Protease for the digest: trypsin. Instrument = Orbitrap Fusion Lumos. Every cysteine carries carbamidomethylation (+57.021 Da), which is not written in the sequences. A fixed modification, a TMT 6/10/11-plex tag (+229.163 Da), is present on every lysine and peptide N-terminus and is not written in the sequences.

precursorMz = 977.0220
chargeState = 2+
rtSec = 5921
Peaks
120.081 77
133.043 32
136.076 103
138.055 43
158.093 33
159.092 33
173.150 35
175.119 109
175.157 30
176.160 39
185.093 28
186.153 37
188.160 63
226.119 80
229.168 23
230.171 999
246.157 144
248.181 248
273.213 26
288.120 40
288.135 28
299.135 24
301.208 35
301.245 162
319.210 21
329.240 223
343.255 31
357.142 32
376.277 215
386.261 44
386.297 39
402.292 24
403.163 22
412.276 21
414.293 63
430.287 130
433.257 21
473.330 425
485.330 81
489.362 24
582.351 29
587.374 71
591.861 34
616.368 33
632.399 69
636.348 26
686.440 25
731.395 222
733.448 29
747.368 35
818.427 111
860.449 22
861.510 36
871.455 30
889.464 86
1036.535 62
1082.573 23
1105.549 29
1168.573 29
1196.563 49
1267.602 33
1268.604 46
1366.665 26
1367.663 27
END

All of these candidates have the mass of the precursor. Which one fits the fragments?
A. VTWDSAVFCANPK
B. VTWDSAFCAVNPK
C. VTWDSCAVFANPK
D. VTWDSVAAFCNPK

The peptide is VTWDSAFCAVNPK (B).

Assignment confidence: 99%
Assignments: 120.081 is imm F, 133.043 is imm C(cam), 159.092 is imm W, 230.171 is cleaved tag, 288.135 is internal TW, 301.245 is a1, 329.240 is b1, 376.277 is y1, 402.292 is a2, 403.163 is internal TWD, 412.276 is b2-H2O, 430.287 is b2, 473.330 is y2, 587.374 is y3, 616.368 is b3, 686.440 is y4, 731.395 is b4, 818.427 is b5, 871.455 is b6-H2O, 889.464 is b6, 1036.535 is b7, 1168.573 is a8, 1196.563 is b8, 1267.602 is b9, 1268.604 is b9 13C, 1366.665 is b10, 1367.663 is b10 13C